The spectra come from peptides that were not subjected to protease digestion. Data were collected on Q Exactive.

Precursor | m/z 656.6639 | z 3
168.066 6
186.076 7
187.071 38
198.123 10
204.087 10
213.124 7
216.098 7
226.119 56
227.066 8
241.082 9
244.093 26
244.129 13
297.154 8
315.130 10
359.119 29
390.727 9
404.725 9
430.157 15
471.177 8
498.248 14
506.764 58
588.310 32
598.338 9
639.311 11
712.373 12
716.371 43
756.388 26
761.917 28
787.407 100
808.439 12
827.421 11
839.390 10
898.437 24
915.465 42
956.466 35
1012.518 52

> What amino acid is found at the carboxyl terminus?
That is glycine (G).

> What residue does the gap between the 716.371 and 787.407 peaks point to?
Spacing 71.036 -> alanine (A), residue mass 71.037.

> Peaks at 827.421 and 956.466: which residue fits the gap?
The residue matching the gap of 129.045 is glutamate (E), residue mass 129.043.

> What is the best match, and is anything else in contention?
DQDAKVVAEPQAQRVQEG
Confidence: 99%

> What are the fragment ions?
y5 = 588.31, y6 = 716.37, y7 = 787.41, y8 = 915.47, y9 = 1012.52, y9^2 = 506.76, b2 = 244.09, b3 = 359.12, b4 = 430.16, b7 = 756.39, b8 = 827.42, b9 = 956.47, y2-H2O = 187.07, y3-H2O = 315.13, y8-NH3 = 898.44, y9-NH3^2 = 498.25, b2-NH3 = 227.07, b6-H2O = 639.31, a2 = 216.10, PQ-CO internal = 198.12, PQ internal = 226.12, PQA internal = 297.15

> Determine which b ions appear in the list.
b2, b3, b4, b7, b8 and b9.